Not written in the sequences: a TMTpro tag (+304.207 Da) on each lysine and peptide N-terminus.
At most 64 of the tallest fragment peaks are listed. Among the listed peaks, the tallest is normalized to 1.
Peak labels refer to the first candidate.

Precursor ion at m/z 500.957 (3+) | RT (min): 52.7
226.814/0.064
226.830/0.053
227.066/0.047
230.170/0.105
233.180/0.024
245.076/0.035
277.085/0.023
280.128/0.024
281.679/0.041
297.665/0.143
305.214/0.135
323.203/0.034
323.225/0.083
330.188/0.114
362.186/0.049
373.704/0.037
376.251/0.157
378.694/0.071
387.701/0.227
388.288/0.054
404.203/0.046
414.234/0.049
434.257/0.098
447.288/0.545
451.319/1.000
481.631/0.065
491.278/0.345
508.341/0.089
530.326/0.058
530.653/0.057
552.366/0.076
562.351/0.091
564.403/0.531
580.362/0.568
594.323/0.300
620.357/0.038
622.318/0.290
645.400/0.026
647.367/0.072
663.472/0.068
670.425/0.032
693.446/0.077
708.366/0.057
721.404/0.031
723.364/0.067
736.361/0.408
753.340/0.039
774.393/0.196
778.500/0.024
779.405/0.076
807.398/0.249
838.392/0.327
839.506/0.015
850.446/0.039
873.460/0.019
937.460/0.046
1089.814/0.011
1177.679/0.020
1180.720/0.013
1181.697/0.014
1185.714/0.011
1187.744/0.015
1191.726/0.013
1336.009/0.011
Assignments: y1 451.319, y2 564.403, y3 663.472, y4 778.500, b1 376.251, b2 447.288, b3 594.323, b4 723.364, b5 838.392, b6 937.460, b3-CH4SO 530.326, b5-CH4SO 774.393, b6-CH4SO 873.460, cleaved tag 305.214
Candidate sequences:
#1 AAM[Oxidation]EDVLK | 99%
Mods: oxidation on M3
Elemental formula: C53[13C]14H115N11[15N]4O20S
Calculated monoisotopic mass: 1499.8515 Da
Matched intensity: 45%
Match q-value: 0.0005
Measured neutral mass: 1499.849 Da
Looks chimeric with: EGMNAIEK [z=3] - b2 491.278, y2 580.362, b3 622.318, y3 693.446, b4 736.361, b5 807.398

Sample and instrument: Proteins were proteolysed with trypsin. For these measurements the instrument was Orbitrap Fusion Lumos.